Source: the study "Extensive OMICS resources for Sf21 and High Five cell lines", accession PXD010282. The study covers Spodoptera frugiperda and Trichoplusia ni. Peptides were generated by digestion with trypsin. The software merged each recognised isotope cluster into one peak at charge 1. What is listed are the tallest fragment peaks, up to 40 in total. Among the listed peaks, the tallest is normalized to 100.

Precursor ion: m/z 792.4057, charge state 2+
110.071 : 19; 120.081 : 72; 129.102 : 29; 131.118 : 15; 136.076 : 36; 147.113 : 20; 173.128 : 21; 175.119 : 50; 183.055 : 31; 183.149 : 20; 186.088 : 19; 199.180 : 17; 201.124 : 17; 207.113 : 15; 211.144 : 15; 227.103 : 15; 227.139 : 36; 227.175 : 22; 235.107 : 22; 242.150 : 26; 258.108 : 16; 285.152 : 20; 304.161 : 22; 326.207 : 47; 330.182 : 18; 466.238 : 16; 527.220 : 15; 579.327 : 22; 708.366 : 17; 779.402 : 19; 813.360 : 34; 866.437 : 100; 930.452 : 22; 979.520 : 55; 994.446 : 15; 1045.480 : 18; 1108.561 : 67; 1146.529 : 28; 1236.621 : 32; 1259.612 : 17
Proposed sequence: FSLQEISAELYQR
Conf.: 99%
Modified residues: none
Molecular formula: C71H110N18O23
Mass error: -1.4 ppm
Intensity explained: 56%
Cleavages seen: 10 of 12
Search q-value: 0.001
Peptide ends: one end was not made by the enzyme
Interpreted peaks: imm(F) (120.081), imm(Y) (136.076), internal SL-CO (173.128), y(1)+ (175.119), internal SL (201.124), a(2)+ (207.113), b(2)+ (235.107), internal LQ (242.150), internal QE (258.108), b(3)-H2O+ (330.182), y(3)+ (466.238), y(4)+ (579.327), y(5)+ (708.366), y(6)+ (779.402), y(7)+ (866.437), y(8)+ (979.520), y(9)+ (1108.561), y(10)+ (1236.621)